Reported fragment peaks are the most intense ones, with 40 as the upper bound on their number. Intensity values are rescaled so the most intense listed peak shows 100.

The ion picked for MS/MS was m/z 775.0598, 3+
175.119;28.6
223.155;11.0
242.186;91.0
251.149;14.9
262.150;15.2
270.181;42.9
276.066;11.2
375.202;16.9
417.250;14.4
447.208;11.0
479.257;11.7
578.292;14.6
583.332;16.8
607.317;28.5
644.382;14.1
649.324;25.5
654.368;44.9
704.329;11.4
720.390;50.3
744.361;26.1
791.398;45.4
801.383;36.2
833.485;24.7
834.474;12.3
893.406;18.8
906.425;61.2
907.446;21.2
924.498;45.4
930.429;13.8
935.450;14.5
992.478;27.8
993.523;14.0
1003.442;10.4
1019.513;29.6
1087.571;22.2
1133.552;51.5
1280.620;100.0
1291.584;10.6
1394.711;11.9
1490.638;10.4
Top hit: HLEVQLLC[Carbamidomethyl]DQYGNVAALHSR
Certainty: 0.99
Modifications: carbamidomethylation on C8
Formula: C100H159N31O31S
Matched intensity: 37%
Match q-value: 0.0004
Assignments: b16++ = 906.425; b6 = 720.390; y9 = 924.498; y6 = 654.368; y1 = 175.119; b5 = 607.317; b7 = 833.485; y10 = 1087.571; y5 = 583.332; y2 = 262.150; b2 = 251.149; b7++ = 417.250; b8 = 993.523; b4 = 479.257; a2 = 223.155

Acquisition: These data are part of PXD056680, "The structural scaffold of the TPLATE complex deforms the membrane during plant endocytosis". Source species: Arabidopsis thaliana. Enzyme: trypsin.